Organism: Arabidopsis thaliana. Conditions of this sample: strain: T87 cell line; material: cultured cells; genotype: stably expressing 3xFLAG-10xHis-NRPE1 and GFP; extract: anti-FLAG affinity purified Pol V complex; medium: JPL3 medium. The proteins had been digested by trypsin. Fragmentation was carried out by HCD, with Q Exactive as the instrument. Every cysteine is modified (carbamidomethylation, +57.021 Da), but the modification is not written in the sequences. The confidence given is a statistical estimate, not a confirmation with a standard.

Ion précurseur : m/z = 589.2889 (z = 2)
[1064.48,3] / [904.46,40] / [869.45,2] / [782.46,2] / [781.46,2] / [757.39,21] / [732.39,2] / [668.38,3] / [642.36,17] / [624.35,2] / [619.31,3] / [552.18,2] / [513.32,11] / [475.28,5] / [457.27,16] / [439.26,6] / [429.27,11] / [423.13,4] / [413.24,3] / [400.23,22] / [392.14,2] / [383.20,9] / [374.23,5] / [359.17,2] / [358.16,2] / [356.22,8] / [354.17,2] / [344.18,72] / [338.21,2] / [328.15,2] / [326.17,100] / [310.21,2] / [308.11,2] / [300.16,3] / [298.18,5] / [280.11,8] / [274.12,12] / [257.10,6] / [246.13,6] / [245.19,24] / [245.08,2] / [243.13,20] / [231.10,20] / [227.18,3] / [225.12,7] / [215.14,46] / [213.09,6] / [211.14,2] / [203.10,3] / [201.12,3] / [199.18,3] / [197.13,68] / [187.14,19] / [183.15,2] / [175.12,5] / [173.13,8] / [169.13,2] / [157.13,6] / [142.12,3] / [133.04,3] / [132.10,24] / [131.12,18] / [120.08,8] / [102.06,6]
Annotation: {"y1": 175.12, "y4": 400.23, "y5": 513.32, "y6": 642.36, "y7": 757.39, "y8": 904.46, "y9": 1064.48, "b2": 274.12, "y4-NH3": 383.20, "y6-H2O": 624.35, "a2": 246.13, "internal DEL": 358.16, "internal FDE": 392.14, "internal CFD": 423.13, "internal CFDE": 552.18, "E immonium": 102.06, "F immonium": 120.08, "C(cam) immonium": 133.04}
Best candidate: LCFDELPGAR
Certainty: 99%
Modified residues: only the fixed ones
Molecular formula: C51H80N14O16S
Backbone bonds with an ion: 7 of 9
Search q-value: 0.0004
Neutral mass: 1176.563 Da